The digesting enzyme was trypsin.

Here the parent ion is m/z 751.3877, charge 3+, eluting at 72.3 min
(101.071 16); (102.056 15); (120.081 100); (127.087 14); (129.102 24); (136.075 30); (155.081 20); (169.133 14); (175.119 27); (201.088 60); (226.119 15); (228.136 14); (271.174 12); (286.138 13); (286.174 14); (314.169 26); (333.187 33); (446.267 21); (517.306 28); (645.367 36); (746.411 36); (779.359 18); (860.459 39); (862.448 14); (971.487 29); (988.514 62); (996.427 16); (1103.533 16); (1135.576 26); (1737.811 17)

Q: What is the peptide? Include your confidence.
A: AEIAGPGFINFFQNTQALASR (0.99)

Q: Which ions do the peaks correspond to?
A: {"101.071": "immonium Q", "102.056": "immonium E", "120.081": "immonium F", "127.087": "internal-GP-CO", "155.081": "internal-GP", "175.119": "y1", "201.088": "b2", "226.119": "internal-AGP", "228.136": "internal-IN", "286.174": "a3", "314.169": "b3", "333.187": "y3", "446.267": "y4", "517.306": "y5", "645.367": "y6", "746.411": "y7", "860.459": "y8", "971.487": "y9-NH3", "988.514": "y9", "1135.576": "y10"}

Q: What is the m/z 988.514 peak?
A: m/z 988.514 is due to y9, that is, the last 9 residues (QNTQALASR), charge 1+.